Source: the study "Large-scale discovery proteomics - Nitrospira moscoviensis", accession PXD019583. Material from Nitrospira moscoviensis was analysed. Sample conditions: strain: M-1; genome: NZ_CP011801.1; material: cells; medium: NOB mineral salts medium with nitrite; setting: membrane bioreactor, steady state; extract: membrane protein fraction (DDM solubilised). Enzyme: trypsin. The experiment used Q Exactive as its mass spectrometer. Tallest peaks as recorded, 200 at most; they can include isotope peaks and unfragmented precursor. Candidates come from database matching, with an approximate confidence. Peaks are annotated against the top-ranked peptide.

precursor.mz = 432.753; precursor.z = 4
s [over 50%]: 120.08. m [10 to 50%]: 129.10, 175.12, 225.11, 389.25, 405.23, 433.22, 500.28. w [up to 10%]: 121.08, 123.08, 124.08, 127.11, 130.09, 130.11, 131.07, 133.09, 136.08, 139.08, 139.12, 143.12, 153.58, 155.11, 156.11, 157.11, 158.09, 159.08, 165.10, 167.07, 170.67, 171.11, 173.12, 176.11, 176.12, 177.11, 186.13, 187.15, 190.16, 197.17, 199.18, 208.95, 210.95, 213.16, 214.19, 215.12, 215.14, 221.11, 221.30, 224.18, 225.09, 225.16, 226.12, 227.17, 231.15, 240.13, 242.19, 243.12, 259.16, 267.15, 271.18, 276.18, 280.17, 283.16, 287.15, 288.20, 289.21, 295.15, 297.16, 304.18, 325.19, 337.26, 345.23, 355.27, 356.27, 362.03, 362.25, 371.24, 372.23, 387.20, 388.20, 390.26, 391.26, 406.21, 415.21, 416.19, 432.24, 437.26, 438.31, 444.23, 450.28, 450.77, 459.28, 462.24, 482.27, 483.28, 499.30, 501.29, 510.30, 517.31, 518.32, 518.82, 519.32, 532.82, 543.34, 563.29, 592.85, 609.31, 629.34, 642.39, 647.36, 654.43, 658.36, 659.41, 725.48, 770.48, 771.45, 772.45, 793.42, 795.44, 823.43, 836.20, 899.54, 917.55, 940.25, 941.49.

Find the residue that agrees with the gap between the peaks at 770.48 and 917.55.
Gap: 147.07 | Match: phenylalanine (F) | Residue mass: 147.07

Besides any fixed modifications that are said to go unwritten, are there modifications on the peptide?
No modification to report.

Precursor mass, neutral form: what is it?
With 1.00728 as the proton mass, (m/z − 1.00728) × 4 = 1726.983 Da.

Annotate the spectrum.
y1 +R at 175.12, y2 +L at 288.20, y3 +T at 389.25, y4 +Q at 517.31, y4 2+ at 259.16, b2 +KL at 242.19, b3 +L at 355.27, b6 +TGE at 642.39, b7 +K at 770.48, b8 +F at 917.55, b8 2+ at 459.28, b9 2+ +F at 532.82, y1-H2O at 157.11, y1-NH3 at 158.09, y2-NH3 at 271.18, y3-H2O at 371.24, y3-NH3 at 372.23, y3-H2O 2+ at 186.13, y4-H2O at 499.30, y4-NH3 at 500.28, y5-NH3 at 647.36, y7-NH3 at 941.49, b2-H2O at 224.18, b2-NH3 at 225.16, b3-H2O at 337.26, b4-H2O at 438.31, b8-H2O at 899.54, b8-H2O 2+ at 450.28, b8-NH3 2+ at 450.77, a2 at 214.19, int(TG) at 159.08, int(LT-CO) at 187.15, int(LL-CO) at 199.18, int(LT) at 215.14, int(LL) at 227.17, int(FF-CO) at 267.15, int(FF) at 295.15, int(GEKF) at 462.24, immonium F at 120.08, immonium F M+1 at 121.08, y1 M+1 at 176.12, y2 M+1 at 289.21, b3 M+1 at 356.27, y3 M+1 at 390.26, y3 M+2 at 391.26, y4-NH3 M+1 at 501.29, y4 M+1 at 518.32

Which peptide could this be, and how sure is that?
KLLTGEKFFFQTLR, confident

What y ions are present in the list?
y1, y2, y3 and y4.